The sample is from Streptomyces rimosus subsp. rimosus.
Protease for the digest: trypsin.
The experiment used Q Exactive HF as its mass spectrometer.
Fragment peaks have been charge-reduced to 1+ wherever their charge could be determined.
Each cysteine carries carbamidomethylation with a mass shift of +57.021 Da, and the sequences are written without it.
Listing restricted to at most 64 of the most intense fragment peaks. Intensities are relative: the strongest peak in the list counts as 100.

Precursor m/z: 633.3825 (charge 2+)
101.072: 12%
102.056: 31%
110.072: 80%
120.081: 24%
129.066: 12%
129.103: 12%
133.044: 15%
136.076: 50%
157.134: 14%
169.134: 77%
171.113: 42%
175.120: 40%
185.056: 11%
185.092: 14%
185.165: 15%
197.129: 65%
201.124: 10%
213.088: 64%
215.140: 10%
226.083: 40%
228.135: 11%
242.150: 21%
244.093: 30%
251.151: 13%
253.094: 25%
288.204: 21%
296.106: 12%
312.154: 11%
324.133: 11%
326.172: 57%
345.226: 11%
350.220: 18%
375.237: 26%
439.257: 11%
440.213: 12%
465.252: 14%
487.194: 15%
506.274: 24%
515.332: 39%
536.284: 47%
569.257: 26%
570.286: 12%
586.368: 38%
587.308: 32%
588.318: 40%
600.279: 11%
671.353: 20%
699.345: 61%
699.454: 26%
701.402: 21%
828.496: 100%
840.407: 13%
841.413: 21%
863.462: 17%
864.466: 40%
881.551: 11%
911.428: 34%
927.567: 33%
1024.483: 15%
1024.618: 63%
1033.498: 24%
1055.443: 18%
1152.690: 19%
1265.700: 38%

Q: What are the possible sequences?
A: IGAPVELAGIAVR - 99%

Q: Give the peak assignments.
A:
imm E 102.056
b2 171.113
y1 175.120
b3 242.150
int(PVE) 326.172
y3 345.226
int(PVEL) 439.257
y5 515.332
y6 586.368
y7 699.454
y8 828.496
y9 927.567
y10 1024.618